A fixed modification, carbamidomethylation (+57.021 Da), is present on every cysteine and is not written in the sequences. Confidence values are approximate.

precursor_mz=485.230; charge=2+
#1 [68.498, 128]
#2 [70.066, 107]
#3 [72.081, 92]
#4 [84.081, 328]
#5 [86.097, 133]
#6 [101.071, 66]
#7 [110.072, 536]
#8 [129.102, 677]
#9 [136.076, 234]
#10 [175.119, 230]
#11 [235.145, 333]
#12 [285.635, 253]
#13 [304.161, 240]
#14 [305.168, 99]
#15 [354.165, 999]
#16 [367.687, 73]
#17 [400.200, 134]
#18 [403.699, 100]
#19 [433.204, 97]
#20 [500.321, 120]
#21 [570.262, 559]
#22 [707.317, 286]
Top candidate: YVHHEER
Confidence in the match: 99%
Monoisotopic mass: 968.4464 Da
Explained intensity: 70%
Backbone bonds with an ion: 6 of 6
Species: Drosophila melanogaster
Order not fixed by the main ion series: none
Interpreted peaks: 175.119 = y1, 304.161 = y2, 433.204 = y3, 570.262 = y4, 285.635 = y4(2+), 707.317 = y5, 354.165 = y5(2+), 403.699 = y6(2+), 400.200 = b3, 235.145 = a2, 72.081 = imm. V, 110.072 = imm. H, 136.076 = imm. Y

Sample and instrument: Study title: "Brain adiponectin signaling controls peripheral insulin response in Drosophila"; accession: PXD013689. Species of origin: Drosophila melanogaster. Proteins were subjected to digestion with trypsin. Run on Q Exactive.